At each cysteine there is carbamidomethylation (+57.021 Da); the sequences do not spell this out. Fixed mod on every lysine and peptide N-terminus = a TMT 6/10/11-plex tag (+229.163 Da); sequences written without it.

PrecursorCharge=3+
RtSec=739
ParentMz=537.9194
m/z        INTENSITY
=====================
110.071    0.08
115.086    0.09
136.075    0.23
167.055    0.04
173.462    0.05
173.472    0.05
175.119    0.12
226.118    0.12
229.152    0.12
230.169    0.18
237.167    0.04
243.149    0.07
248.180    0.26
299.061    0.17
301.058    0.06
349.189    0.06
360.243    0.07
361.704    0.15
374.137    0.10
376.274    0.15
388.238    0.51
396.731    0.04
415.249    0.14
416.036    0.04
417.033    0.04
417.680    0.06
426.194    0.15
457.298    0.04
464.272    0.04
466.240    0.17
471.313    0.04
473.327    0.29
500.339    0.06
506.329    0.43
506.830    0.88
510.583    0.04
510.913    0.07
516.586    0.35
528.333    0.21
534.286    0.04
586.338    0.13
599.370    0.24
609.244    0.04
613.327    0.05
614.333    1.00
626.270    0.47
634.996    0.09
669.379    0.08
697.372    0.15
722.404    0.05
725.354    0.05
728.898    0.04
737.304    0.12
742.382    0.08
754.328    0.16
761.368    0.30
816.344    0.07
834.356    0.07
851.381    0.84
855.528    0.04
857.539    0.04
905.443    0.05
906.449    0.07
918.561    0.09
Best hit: GTPEM[+15.9949]PQCGFSR
Confidence in the match: near certain
Other candidates: none in contention
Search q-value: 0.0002; Order taken from the database: G1-T2, P3-E4, G9-S11
Assigned peaks: b(4) at 614.333, y(7) at 851.381, b(2) at 388.238, y(5) at 626.270, parent-CH4SO+++ at 516.586, b(5) at 761.368, cleaved tag at 230.169, y(4) at 466.240, y(6) at 754.328, b(5)-CH4SO at 697.372, y(7)++ at 426.194, a(4) at 586.338, y(1) at 175.119, y(6)-NH3 at 737.304, int(PQ) at 226.118, int(PEM[+15.9949]) at 374.137, y(7)-NH3 at 834.356, a(2) at 360.243, y(7)-NH3++ at 417.680, a(3) at 457.298, y(5)-NH3 at 609.244

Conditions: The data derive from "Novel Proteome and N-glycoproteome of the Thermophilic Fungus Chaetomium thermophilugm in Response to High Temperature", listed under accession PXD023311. Organism of origin: Thermochaetoides thermophila. Sample details: strain: CGMCC 3.17990; material: mycelium; medium: CCM medium; time: 3 days growth; temperature: 30, 50 and 55 °C mixed in one TMT set; fraction: 14. Cleaved with trypsin. For these measurements the instrument was Q Exactive Plus and fragmentation was done by HCD.